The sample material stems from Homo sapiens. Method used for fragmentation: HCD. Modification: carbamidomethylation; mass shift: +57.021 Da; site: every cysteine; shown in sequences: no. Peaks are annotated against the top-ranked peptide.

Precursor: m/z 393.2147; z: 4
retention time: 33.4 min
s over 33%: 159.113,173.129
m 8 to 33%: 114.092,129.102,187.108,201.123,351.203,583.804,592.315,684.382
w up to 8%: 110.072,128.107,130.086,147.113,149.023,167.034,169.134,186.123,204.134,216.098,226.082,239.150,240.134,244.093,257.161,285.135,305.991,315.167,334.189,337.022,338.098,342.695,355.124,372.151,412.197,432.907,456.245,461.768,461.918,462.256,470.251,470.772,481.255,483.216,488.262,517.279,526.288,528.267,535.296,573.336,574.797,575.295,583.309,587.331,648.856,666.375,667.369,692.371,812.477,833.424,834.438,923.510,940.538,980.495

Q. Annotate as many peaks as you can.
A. y1 = 147.113; y2 = 204.134; y3 = 351.203; y4 = 488.262; y5 = 587.331; y6 = 684.382; y6^2 = 342.695; y7 = 812.477; y8 = 940.538; y8^2 = 470.772; y9^2 = 535.296; y10^2 = 592.315; y11^2 = 648.856; y11^3 = 432.907; y12^2 = 692.371; y12^3 = 461.918; b2 = 187.108; b12^3 = 456.245; y1-H2O = 129.102; y1-NH3 = 130.086; y2-H2O = 186.123; y4-H2O = 470.251; y8-NH3 = 923.510; y8-NH3^2 = 462.256; y9-H2O^2 = 526.288; y10-H2O^2 = 583.309; y10-NH3^2 = 583.804; a2 = 159.113; internal SL-CO = 173.129; internal SL = 201.123; internal NE-CO = 216.098; internal NE-H2O = 226.082; internal NE = 244.093; internal QK = 257.161; internal HF = 285.135; internal SLN = 315.167; internal PVH = 334.189; internal NEQ = 372.151; internal PVHF = 481.255; H immonium = 110.072

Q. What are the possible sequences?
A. SVSLNEQKPVHFGK (prob. 99%)

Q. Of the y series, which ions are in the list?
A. y1, y2, y3, y4, y5, y6, y7, y8, y9, y10, y11 and y12.

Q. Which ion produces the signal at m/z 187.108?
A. The signal at m/z 187.108 is annotated b2: the first 2 residues (SV), charge 1+.